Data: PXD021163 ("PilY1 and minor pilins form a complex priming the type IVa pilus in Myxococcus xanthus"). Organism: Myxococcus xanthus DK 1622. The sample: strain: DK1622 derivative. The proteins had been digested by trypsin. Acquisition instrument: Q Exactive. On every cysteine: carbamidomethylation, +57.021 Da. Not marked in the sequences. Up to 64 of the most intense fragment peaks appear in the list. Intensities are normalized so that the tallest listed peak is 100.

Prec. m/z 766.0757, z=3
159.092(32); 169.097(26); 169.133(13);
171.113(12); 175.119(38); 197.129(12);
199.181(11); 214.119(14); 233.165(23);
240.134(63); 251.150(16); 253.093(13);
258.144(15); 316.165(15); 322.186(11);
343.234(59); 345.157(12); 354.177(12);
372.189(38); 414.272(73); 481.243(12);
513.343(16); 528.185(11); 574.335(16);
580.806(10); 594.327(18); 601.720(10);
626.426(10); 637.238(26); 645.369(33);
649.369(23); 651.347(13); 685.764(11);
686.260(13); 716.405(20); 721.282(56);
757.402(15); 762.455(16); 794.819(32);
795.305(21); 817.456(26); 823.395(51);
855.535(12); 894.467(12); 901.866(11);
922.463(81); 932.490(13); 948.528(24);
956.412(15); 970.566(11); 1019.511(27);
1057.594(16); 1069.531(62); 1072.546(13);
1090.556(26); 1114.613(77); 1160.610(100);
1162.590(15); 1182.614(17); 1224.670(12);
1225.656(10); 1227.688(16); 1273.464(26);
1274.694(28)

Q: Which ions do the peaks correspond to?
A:
ion	m/z
y(3) +PVK	343.234
y(4) +A	414.272
y(5) +V	513.343
y(6) +L	626.426
y(8) +TQ	855.535
y(9) +D	970.566
y(10) +S	1057.594
y(11) +G	1114.613
y(12) +I	1227.688
b(2) +HL	251.150
b(4) +TE	481.243
b(5) +L	594.327
b(6) +G	651.347
b(8) +DG	823.395
b(9) +V	922.463
b(10) +F	1069.531
b(11) +I	1182.614
a(9)	894.467
int. IGS-H2O	240.134
int. IGS	258.144

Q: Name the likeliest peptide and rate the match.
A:
1. HLTELGDGVFIGSDTQLVAPVK (confident, 99%)

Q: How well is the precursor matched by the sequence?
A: The mass error is -2.5 ppm, as the calculated m/z is 766.0776.

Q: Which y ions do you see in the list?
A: y3, y4, y5, y6, y8, y9, y10, y11 and y12.

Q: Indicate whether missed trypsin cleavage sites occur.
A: No site was missed.

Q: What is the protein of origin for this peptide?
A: Bifunctional protein GlmU (glmU, Q1DCI1), residues 396 to 417.